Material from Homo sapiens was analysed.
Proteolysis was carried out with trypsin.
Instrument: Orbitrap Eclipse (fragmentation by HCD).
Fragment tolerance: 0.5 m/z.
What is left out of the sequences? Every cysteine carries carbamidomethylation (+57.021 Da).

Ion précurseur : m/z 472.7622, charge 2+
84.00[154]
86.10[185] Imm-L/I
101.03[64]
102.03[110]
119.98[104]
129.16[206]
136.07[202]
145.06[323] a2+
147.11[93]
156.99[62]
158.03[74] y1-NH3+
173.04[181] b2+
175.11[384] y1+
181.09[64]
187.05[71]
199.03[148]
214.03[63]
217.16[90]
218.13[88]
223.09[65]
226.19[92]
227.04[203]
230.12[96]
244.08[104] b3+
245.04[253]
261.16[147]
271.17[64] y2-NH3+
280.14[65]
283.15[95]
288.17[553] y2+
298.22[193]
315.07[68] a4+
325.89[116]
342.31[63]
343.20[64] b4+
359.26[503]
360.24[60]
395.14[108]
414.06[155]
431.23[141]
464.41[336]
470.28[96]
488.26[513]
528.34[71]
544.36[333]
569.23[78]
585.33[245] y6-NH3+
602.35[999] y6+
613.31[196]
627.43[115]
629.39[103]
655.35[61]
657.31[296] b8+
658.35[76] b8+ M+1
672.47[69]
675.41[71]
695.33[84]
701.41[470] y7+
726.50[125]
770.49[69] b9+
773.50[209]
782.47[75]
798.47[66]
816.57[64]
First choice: GDAVVGASLR 80%
Measured neutral mass: 943.510 Da